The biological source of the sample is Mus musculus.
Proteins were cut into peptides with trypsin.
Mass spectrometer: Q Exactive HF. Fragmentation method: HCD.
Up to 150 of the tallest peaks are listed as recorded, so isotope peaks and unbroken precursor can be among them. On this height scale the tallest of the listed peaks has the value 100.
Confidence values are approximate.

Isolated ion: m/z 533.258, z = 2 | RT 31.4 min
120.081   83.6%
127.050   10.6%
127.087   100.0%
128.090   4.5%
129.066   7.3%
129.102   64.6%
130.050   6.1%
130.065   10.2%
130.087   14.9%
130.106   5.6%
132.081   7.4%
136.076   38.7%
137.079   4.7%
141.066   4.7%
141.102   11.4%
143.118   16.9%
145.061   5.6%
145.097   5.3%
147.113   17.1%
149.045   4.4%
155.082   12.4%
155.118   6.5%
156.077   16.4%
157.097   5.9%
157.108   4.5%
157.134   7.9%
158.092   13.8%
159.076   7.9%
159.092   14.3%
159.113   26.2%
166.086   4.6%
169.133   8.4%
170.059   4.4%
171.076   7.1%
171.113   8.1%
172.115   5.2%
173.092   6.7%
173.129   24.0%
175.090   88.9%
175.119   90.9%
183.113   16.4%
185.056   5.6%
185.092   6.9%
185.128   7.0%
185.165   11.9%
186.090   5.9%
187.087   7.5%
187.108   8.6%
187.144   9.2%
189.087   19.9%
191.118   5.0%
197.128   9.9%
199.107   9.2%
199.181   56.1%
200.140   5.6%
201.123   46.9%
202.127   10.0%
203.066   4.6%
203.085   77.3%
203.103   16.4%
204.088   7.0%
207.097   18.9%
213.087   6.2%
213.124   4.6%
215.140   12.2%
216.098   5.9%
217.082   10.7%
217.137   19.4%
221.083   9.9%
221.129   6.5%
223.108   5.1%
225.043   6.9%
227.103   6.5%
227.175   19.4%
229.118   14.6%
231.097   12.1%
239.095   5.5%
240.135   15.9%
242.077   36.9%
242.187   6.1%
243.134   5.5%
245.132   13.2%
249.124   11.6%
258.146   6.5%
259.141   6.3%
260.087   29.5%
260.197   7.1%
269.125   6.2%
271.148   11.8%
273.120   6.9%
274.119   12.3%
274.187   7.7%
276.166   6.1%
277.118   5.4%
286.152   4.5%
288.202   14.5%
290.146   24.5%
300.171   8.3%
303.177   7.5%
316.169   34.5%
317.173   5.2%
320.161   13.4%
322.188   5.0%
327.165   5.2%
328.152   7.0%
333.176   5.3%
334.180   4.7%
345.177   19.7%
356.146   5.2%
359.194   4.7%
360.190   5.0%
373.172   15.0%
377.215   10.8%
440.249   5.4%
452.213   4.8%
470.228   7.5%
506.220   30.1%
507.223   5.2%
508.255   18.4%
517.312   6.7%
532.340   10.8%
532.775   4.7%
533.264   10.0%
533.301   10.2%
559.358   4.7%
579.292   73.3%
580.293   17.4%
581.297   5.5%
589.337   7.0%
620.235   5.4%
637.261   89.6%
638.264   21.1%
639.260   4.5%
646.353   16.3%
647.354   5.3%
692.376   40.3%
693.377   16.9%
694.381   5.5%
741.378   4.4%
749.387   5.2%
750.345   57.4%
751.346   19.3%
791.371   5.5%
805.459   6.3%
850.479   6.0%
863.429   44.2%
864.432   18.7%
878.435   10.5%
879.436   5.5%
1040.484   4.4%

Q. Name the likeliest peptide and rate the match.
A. AMLIMSEDR (0.99)

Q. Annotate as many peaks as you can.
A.
175.12 → y1
290.15 → y2
506.22 → y4
637.26 → y5
750.35 → y6
863.43 → y7
203.09 → b2
316.17 → b3
157.11 → y1-H2O
158.09 → y1-NH3
273.12 → y2-NH3
620.24 → y5-NH3
175.09 → a2
204.09 → b2 M+1
317.17 → b3 M+1
507.22 → y4 M+1
638.26 → y5 M+1
751.35 → y6 M+1
864.43 → y7 M+1

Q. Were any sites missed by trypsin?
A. Zero missed sites.

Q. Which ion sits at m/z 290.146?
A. m/z 290.146, ion y2, the last 2 residues (DR), charge 1+.

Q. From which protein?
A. Trifunctional enzyme subunit beta, mitochondrial (Hadhb, Q99JY0), residues 318 to 326.

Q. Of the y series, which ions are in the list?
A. y1, y2, y4, y5, y6 and y7.